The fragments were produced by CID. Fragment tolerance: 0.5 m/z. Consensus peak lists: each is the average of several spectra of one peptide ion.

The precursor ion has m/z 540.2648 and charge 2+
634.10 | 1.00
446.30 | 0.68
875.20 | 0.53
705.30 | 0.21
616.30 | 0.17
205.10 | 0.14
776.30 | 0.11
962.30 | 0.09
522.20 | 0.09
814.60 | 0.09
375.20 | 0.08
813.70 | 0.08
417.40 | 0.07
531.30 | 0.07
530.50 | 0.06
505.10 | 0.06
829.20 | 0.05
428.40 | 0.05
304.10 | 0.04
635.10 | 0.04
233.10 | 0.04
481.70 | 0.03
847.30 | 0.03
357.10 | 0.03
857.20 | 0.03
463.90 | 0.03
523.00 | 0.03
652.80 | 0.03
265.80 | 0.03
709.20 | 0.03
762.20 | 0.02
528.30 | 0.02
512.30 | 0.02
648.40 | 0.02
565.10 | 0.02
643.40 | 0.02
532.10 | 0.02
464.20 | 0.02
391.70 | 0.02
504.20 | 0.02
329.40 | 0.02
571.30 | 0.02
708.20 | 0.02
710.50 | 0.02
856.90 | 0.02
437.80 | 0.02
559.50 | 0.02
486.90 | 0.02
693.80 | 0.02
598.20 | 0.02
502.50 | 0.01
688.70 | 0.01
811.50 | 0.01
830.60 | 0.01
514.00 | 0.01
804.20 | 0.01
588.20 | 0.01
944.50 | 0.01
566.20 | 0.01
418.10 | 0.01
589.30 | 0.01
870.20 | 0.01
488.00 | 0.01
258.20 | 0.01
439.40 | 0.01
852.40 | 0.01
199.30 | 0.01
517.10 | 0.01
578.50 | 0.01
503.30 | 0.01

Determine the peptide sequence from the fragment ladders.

Precursor (2+) at m/z 540.2648: neutral mass 1078.515 Da.

From the C-terminus, the y series, with water plus one proton (19.018) as its origin:
y ion 375.20: +356.18 = unidentified residues
y ion 446.30: +71.10 = A
y ion 616.30: +170.00 = possibly A + V, or G + L/I (order not shown)
y ion 776.30: +160.00 = possibly C + G (order not shown)
Taking the last y ion from MH+ leaves 303.22 = possibly F + R, or M(+15.99) + R (order not shown)

Series: b; read from: N-terminus; start: a proton (1.007):
b2 233.10: +232.09 = possibly C + E, or M + T (order not shown)
b3 304.10: +71.00 = A
b ion 634.10: +330.00 = unidentified residues
b ion 705.30: +71.20 = A
b ion 762.20: +56.90 = G
b ion 875.20: +113.00 = L/I
b ion 962.30: +87.10 = S
Gap between the last b ion and the whole peptide (MH+, less water): 99.21 = V

So far the sequence reads {232.09}A{160.00}{170.00}AGLSV, with masses in place of the unread parts. L = Leu or Ile.

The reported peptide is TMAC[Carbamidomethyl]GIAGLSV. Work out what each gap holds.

The gap of 232.09 is TM, calculated 232.088.
The gap of 160.00 is C[Carbamidomethyl], calculated 160.031.
The gap of 170.00 is GI, calculated 170.106.
Its calculated mass is 1078.515 Da, and the precursor gives 1078.515.

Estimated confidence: 0.99
Assigned peaks:
205.10 → y2 or a2
233.10 → b2
304.10 → b3
357.10 → y4-H2O
375.20 → y4
446.30 → y5
531.30 → precursor-H2O^2
616.30 → y7
634.10 → b6
635.10 → b6 M+1
705.30 → b7
762.20 → b8
776.30 → y8
875.20 → b9
962.30 → b10